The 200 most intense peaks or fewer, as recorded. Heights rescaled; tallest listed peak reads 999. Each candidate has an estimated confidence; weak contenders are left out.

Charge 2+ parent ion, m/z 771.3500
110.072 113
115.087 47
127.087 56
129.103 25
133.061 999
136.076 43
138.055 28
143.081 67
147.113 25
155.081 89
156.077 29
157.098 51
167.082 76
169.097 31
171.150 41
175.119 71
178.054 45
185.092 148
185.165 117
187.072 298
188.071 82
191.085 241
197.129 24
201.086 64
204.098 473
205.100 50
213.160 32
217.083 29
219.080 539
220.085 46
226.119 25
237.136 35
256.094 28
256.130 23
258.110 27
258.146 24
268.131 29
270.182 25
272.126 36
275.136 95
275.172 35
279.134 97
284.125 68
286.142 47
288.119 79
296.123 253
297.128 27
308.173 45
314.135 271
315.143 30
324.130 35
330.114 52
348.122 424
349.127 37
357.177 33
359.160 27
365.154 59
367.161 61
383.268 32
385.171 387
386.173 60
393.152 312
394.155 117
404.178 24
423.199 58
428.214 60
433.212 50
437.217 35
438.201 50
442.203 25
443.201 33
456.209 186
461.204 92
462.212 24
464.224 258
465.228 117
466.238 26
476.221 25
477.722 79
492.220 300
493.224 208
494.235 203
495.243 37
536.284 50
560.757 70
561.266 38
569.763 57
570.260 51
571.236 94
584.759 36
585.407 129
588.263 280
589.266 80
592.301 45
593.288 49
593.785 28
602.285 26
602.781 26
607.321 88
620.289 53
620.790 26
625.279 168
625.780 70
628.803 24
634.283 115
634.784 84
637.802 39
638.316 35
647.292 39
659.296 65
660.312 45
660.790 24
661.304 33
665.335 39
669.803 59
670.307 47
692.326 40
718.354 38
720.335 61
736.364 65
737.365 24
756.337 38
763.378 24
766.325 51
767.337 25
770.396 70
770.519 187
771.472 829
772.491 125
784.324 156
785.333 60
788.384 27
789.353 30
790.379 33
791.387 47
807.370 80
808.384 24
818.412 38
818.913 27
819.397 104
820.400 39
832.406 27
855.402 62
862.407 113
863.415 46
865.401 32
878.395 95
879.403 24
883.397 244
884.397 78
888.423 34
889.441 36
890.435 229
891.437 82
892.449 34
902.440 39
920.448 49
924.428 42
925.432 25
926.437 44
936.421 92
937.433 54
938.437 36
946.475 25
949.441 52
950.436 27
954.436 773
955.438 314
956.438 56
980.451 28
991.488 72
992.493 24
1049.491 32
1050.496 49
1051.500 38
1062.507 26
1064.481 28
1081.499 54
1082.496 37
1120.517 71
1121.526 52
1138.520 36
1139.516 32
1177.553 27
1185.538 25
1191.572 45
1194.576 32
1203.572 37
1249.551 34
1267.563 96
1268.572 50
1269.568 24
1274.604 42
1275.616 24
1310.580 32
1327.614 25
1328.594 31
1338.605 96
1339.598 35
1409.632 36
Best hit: M[+15.9949]AEIGEHVAPSEAAN, 99%
Chemical formula: C63H100N18O25S
Calculated mass: 1540.6828 Da
Bonds covered: 10 of 14
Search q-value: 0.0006
Protein: Multifunctional protein CAD (CAD, P27708)
Position in protein: 522-536
Organism: Homo sapiens
Precursor neutral mass: 1540.685 Da
Cleavage: one end was not made by the enzyme
Residues the ladder does not order: M1-A2, G5-H7, P10-S11
Annotated peaks:
110.072  imm. H
115.087  internal AA-CO
133.061  y_1
143.081  internal AA
155.081  b_2-CH4SO
157.098  internal PS-CO
167.082  internal PS-H2O
169.097  internal AP
185.092  internal PS
187.072  y_2-NH3
191.085  a_2
201.086  internal AE
204.098  y_2
205.100  y_2 isotope
217.083  internal SE
219.080  b_2
220.085  b_2 isotope
237.136  internal HV
256.130  internal APS
258.110  y_3-NH3
272.126  internal EAA
275.136  y_3
284.125  b_3-CH4SO
288.119  internal SEA
296.123  internal PSE-H2O
297.128  internal PSE-H2O isotope
308.173  internal HVA
314.135  internal PSE
324.130  internal GEH
330.114  b_3-H2O
348.122  b_3
349.127  b_3 isotope
385.171  internal APSE
386.173  internal APSE isotope
404.178  y_4
423.199  internal GEHV
433.212  a_4
437.217  internal IGEH
442.203  b_8 2+
443.201  b_4-H2O
456.209  internal PSEAA
461.204  b_4
462.212  b_4 isotope
477.722  b_9 2+
560.757  b_11-H2O 2+
569.763  b_11 2+
570.260  b_11 2+ isotope
571.236  y_6-NH3
588.263  y_6
589.266  y_6 isotope
625.279  b_12-H2O 2+
625.780  b_12-H2O 2+ isotope
634.283  b_12 2+
634.784  b_12 2+ isotope
659.296  y_7
669.803  b_13 2+
670.307  b_13 2+ isotope
720.335  b_7-CH4SO
756.337  a_7
766.325  b_7-H2O
784.324  b_7
785.333  b_7 isotope
819.397  b_8-CH4SO
820.400  b_8-CH4SO isotope
855.402  a_8
878.395  y_9-NH3
879.403  y_9-NH3 isotope
883.397  b_8
884.397  b_8 isotope
890.435  b_9-CH4SO
891.437  b_9-CH4SO isotope
926.437  a_9
936.421  b_9-H2O
954.436  b_9
955.438  b_9 isotope
956.438  b_9 2nd isotope
1081.499  y_11
1082.496  y_11 isotope
1120.517  b_11-H2O
1121.526  b_11-H2O isotope
1138.520  b_11
1139.516  b_11 isotope
1177.553  y_12-NH3
1194.576  y_12
1203.572  b_12-CH4SO
1249.551  b_12-H2O
1267.563  b_12
1268.572  b_12 isotope
1269.568  b_12 2nd isotope
1274.604  b_13-CH4SO
1275.616  b_13-CH4SO isotope
1338.605  b_13
1339.598  b_13 isotope
1409.632  b_14

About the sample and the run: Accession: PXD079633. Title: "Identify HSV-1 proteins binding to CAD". Sample origin: Homo sapiens. The digest was prepared with trypsin. Setup: Q Exactive, HCD.